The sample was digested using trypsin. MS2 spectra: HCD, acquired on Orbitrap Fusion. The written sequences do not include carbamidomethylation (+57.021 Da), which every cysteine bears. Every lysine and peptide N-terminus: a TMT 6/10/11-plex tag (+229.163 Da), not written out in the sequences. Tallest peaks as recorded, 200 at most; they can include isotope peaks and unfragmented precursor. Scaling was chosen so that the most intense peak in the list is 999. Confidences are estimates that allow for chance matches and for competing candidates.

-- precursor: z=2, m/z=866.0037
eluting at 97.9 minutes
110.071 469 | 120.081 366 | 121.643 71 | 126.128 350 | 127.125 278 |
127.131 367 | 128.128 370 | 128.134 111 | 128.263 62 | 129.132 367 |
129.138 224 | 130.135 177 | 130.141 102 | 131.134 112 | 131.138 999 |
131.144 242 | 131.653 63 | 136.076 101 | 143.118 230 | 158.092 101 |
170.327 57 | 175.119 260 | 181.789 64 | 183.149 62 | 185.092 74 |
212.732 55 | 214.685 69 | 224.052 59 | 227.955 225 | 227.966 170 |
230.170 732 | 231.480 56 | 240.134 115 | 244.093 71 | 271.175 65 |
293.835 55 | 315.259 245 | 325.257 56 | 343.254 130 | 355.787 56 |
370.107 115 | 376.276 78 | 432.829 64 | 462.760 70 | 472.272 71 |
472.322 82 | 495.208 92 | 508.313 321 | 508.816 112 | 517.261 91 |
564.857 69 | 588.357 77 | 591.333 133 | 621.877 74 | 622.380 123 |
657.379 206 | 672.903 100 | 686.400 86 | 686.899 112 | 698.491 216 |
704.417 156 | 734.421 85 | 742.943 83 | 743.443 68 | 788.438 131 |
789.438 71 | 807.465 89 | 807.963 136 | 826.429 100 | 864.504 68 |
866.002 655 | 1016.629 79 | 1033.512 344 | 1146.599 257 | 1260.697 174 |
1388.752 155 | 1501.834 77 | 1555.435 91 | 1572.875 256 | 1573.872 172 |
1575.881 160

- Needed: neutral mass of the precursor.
  1729.993 Da, from (m/z − 1.00728) × 2.

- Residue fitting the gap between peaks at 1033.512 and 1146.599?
  For a gap of 113.087, the match is leucine or isoleucine (L/I), with residue mass 113.084.

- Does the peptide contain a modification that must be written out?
  None.

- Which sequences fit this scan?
  LQGEFNDLILAIR, probability 0.99

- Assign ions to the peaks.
  120.081 is immonium F, 126.128 is tag reporter, 127.125 is tag reporter, 127.131 is tag reporter, 128.128 is tag reporter, 128.134 is tag reporter, 129.132 is tag reporter, 129.138 is tag reporter, 130.135 is tag reporter, 130.141 is tag reporter, 131.134 is tag reporter, 131.138 is tag reporter, 131.144 is tag reporter, 158.092 is y1-NH3+, 175.119 is y1+, 230.170 is intact tag, 271.175 is y2-NH3+, 315.259 is a1+, 343.254 is b1+, 472.322 is y4+, 657.379 is b4+, 698.491 is y6+, 866.002 is p++, 1033.512 is b7+, 1146.599 is b8+, 1260.697 is y11+, 1388.752 is y12+

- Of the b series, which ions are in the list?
  b1, b4, b7 and b8.

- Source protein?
  Anastral spindle 1, isoform A (ana1, Q9VC64), residues 1351 to 1363.

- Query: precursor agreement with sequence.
  Taking 866.0038 as the calculated m/z, the error equals -0.1 ppm.

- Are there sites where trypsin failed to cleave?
  None were missed.